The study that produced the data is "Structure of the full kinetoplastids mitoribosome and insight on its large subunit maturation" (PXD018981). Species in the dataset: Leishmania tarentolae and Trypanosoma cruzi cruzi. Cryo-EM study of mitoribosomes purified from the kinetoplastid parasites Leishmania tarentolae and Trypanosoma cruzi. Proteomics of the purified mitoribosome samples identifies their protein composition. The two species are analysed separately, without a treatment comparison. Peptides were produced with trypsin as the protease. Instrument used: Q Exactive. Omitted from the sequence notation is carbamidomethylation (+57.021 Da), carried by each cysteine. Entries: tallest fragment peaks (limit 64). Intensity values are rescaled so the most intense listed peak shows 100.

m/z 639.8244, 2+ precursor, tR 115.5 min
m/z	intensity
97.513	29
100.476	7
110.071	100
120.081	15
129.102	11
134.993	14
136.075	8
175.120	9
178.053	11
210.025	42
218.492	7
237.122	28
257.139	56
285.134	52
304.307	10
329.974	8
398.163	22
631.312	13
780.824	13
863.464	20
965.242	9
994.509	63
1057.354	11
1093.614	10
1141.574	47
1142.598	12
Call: HFMNFLSNIR, probability 0.90
Molecular formula: C58H87N17O14S; Mass error: +0.3 ppm; Explained intensity: 63%; Bonds covered: 4 of 9
Ions assigned: imm. H = 110.071; imm. F = 120.081; y1 = 175.120; a2 = 257.139; b2 = 285.134; b3-H2O = 398.163; parent-NH3²⁺ = 631.312; y7 = 863.464; y8 = 994.509; y9 = 1141.574